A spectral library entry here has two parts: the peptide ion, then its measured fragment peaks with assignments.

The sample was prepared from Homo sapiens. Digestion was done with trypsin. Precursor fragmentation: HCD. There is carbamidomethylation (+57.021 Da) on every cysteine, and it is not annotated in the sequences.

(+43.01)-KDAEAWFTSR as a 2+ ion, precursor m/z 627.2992
    m/z=110.072, I=6
    m/z=120.081, I=62 Imm-F
    m/z=129.102, I=100
    m/z=136.076, I=7
    m/z=143.118, I=23
    m/z=147.113, I=9
    m/z=155.081, I=36
    m/z=158.092, I=6 y1-NH3
    m/z=159.076, I=5 internal-DA-CO
    m/z=159.092, I=10 Imm-W
    m/z=172.108, I=7 b1
    m/z=175.119, I=31 y1
    m/z=185.092, I=7
    m/z=187.071, I=6 internal-DA
    m/z=198.123, I=6
    m/z=199.107, I=8
    m/z=199.180, I=8
    m/z=213.087, I=15
    m/z=226.118, I=17
    m/z=233.165, I=51
    m/z=244.129, I=13
    m/z=245.124, I=6 y2-NH3
    m/z=252.097, I=18
    m/z=261.158, I=31
    m/z=262.149, I=9 y2
    m/z=270.108, I=26 b2-NH3
    m/z=287.135, I=12 b2
    m/z=295.140, I=16
    m/z=313.150, I=21
    m/z=315.166, I=6
    m/z=323.135, I=15
    m/z=327.130, I=18
    m/z=335.192, I=8
    m/z=341.145, I=13 b3-NH3
    m/z=346.171, I=7 y3-NH3
    m/z=363.198, I=21 y3
    m/z=374.240, I=7
    m/z=381.139, I=23
    m/z=387.154, I=6 internal-DAEA
    m/z=406.171, I=11
    m/z=412.224, I=5
    m/z=440.211, I=6
    m/z=442.193, I=9
    m/z=448.276, I=6
    m/z=452.173, I=9
    m/z=470.188, I=7 b4-NH3
    m/z=493.241, I=7 y4-NH3
    m/z=510.267, I=44 y4
    m/z=513.233, I=7
    m/z=541.222, I=7 b5-NH3
    m/z=543.792, I=16
    m/z=618.786, I=8 prec-NH3^2+
    m/z=647.373, I=20
    m/z=696.346, I=63 y5
    m/z=735.427, I=9
    m/z=767.382, I=77 y6
    m/z=874.498, I=11
    m/z=878.412, I=6 y7-H2O
    m/z=896.424, I=38 y7
    m/z=967.461, I=30 y8
    m/z=989.526, I=12
    m/z=992.559, I=8
    m/z=1082.490, I=33 y9
    m/z=1086.584, I=5
Confidence in the match: near certain, 99%

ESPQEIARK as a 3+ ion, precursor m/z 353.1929
    m/z=101.071, I=4 Imm-Q
    m/z=102.055, I=12 a1
    m/z=115.087, I=22
    m/z=126.055, I=82
    m/z=129.066, I=3
    m/z=129.102, I=6 y1-H2O
    m/z=130.086, I=5 y1-NH3
    m/z=144.065, I=4
    m/z=147.113, I=6 y1
    m/z=154.050, I=17
    m/z=157.097, I=3
    m/z=167.081, I=3
    m/z=171.076, I=88
    m/z=175.119, I=3
    m/z=187.629, I=5 y3^2+
    m/z=189.087, I=13 a2
    m/z=197.128, I=4
    m/z=198.124, I=12 internal-PQ-CO
    m/z=199.071, I=34 b2-H2O
    m/z=211.119, I=3
    m/z=215.139, I=3
    m/z=217.082, I=4 b2
    m/z=220.629, I=5
    m/z=226.118, I=39 internal-PQ
    m/z=241.081, I=3
    m/z=244.171, I=13 y4^2+
    m/z=246.156, I=10
    m/z=250.118, I=5
    m/z=258.108, I=3 internal-QE
    m/z=275.164, I=4
    m/z=275.492, I=21
    m/z=278.113, I=4
    m/z=281.168, I=100 y7^3+
    m/z=299.690, I=21 y5-H2O^2+
    m/z=303.213, I=7 y2
    m/z=308.692, I=5 y5^2+
    m/z=310.177, I=4 y8^3+
    m/z=313.150, I=3 internal-SPQ
    m/z=339.682, I=8
    m/z=348.195, I=5
    m/z=348.688, I=8
    m/z=355.161, I=16 internal-PQE
    m/z=355.205, I=4
    m/z=357.197, I=19
    m/z=359.240, I=5
    m/z=363.716, I=29 y6-H2O^2+
    m/z=364.209, I=53 y6-NH3^2+
    m/z=372.721, I=14 y6^2+
    m/z=374.250, I=36 y3
    m/z=403.729, I=45
    m/z=412.242, I=5 y7-H2O^2+
    m/z=412.737, I=7 y7-NH3^2+
    m/z=421.248, I=100 y7^2+
    m/z=464.764, I=6 y8^2+
    m/z=470.265, I=4
    m/z=487.335, I=22 y4
    m/z=488.282, I=11
    m/z=598.366, I=3 y5-H2O
    m/z=599.324, I=5
    m/z=616.378, I=44 y5
    m/z=713.392, I=3
    m/z=726.424, I=3 y6-H2O
    m/z=727.410, I=11 y6-NH3
    m/z=744.435, I=30 y6
Confidence in the match: near certain, 99%

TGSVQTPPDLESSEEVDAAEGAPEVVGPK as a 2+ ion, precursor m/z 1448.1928
    m/z=135.076, I=2
    m/z=141.101, I=2
    m/z=193.121, I=3
    m/z=193.142, I=2
    m/z=213.085, I=4 internal-PD
    m/z=228.096, I=3 b3-H2O
    m/z=228.133, I=4 internal-VQ
    m/z=243.524, I=3
    m/z=244.165, I=4 y2
    m/z=301.186, I=34 y3
    m/z=310.138, I=5 internal-PPD
    m/z=327.163, I=14 b4-H2O
    m/z=400.253, I=8 y4
    m/z=411.191, I=4
    m/z=455.221, I=4 b5-H2O
    m/z=456.734, I=3
    m/z=473.230, I=4 b5
    m/z=524.270, I=4
    m/z=538.260, I=13
    m/z=539.245, I=5
    m/z=552.266, I=5 internal-PPDLE
    m/z=556.268, I=21 b6-H2O
    m/z=557.262, I=5 b6-NH3
    m/z=574.279, I=17 b6
    m/z=654.315, I=4 b7-NH3
    m/z=708.979, I=5
    m/z=725.419, I=59 y7
    m/z=796.452, I=7 y8
    m/z=853.484, I=24 y9
    m/z=928.672, I=4
    m/z=982.506, I=6 y10
    m/z=1053.545, I=13 y11
    m/z=1084.491, I=5
    m/z=1124.594, I=15 y12
    m/z=1125.577, I=16
    m/z=1153.050, I=5 y23-NH3^2+
    m/z=1161.551, I=100 y23^2+
    m/z=1199.494, I=5
    m/z=1212.092, I=5 y24^2+
    m/z=1212.575, I=21 b12
    m/z=1239.620, I=19 y13
    m/z=1241.608, I=5
    m/z=1338.687, I=7 y14
    m/z=1371.119, I=5
    m/z=1467.746, I=5 y15
    m/z=1683.777, I=6 y17
    m/z=1770.823, I=7 y18
    m/z=1810.838, I=5
    m/z=2227.069, I=6
    m/z=2322.089, I=18 y23
Confidence in the match: near certain, 99%